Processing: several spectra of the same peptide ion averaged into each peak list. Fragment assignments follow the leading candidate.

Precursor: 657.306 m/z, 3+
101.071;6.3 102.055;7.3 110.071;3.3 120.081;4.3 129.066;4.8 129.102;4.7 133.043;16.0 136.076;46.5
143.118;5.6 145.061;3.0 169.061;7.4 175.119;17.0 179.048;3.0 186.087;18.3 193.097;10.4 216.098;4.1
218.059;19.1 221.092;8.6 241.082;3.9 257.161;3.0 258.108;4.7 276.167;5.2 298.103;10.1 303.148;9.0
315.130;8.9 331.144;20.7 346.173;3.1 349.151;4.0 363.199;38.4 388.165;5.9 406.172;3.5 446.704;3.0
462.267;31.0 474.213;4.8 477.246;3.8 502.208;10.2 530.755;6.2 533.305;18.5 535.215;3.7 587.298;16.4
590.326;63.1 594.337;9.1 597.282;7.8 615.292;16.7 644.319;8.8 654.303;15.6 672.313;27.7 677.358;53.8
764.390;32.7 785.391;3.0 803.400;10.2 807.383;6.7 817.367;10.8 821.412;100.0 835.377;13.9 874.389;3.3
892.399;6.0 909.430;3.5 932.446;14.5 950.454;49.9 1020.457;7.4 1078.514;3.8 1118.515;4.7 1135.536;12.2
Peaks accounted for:
175.119 → y1 +R
276.167 → y2 +T
363.199 → y3 +S
462.267 → y4 +V
533.305 → y5 +A
590.326 → y6 +G
677.358 → y7 +S
764.390 → y8 +S
821.412 → y9 +G
950.454 → y10 +E
1078.514 → y11 +Q
1135.536 → y12 +G
218.059 → b2 +C(+57.02)G
331.144 → b3 +I
388.165 → b4 +G
502.208 → b6 +GG
615.292 → b7 +I
672.313 → b8 +G
835.377 → b9 +Y
892.399 → b10 +G
1020.457 → b11 +Q
346.173 → y3-NH3
803.400 → y9-H2O
932.446 → y10-H2O
530.755 → y11-H2O 2+
1118.515 → y12-NH3
597.282 → b7-H2O
654.303 → b8-H2O
817.367 → b9-H2O
874.389 → b10-H2O
133.043 → a1
303.148 → a3
474.213 → a6
587.298 → a7
644.319 → a8
807.383 → a9
129.066 → int GA
145.061 → int GS
186.087 → int GQ
193.097 → int GY-CO
216.098 → int SGA
221.092 → int GY
258.108 → int QE
315.130 → int GQE
349.151 → int YGQ
406.172 → int GYGQ
101.071 → imm. Q
102.055 → imm. E
136.076 → imm. Y
ID: C(+57.02)GIGGGIGYGQEGSSGAVSTR (99%)
Mods: carbamidomethylation on C1
Elemental formula: C79H128N26O31S
Calculated mass: 1968.8960 Da
Intensity explained: 92%
Order taken from the database: C1-G2

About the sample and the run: In terms of species, the sample is from Homo sapiens. Fragmentation = HCD.